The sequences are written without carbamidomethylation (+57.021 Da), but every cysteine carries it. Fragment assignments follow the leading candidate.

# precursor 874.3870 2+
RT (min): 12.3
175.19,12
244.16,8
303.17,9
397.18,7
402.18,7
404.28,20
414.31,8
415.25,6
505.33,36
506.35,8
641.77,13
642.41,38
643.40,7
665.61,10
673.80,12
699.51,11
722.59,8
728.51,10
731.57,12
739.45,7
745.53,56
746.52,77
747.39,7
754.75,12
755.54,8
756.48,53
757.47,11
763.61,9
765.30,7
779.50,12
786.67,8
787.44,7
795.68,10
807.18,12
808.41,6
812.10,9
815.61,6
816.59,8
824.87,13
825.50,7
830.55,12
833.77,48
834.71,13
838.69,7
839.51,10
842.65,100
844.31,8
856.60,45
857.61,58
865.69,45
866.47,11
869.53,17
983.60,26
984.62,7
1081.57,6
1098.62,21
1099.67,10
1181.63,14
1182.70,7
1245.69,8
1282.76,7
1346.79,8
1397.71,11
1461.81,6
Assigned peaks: 175.19 is y1 +R, 303.17 is y2 +Q, 404.28 is y3 +T, 505.33 is y4 +T, 642.41 is y5 +H, 756.48 is y6 +N, 869.53 is y7 +I, 983.60 is y8 +N, 1098.62 is y9 +D, 1245.69 is y10 +M(ox), 1346.79 is y11 +T, 673.80 is y11++, 1461.81 is y12 +D, 731.57 is y12++, 795.68 is y13++ +Q, 402.18 is b4, 765.30 is b7 +TM(ox)D, 739.45 is y6-NH3, 1081.57 is y9-NH3, 722.59 is y12-H2O++, 865.69 is p-H2O++, 506.35 is y4 iso1, 643.40 is y5 iso1, 757.47 is y6 iso1, 984.62 is y8 iso1, 1099.67 is y9 iso1
Best candidate: ASQDTM(ox)DNINHTTQR
Assignment confidence: high
PTMs: oxidation on M6; Error: +0.2 ppm; Intensity explained: 38%; Protein match: Transmembrane protein (TGRH88_071140, A0A7J6K2Z6); Protein positions: 336-350; Organism: Toxoplasma gondii; Precursor neutral mass: 1746.759 Da; Order taken from the database: A1-S2

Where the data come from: The sample was prepared from Toxoplasma gondii. Cleaved with trypsin. Measured on Orbitrap Eclipse. Fragment m/z values are accurate only to about 0.5.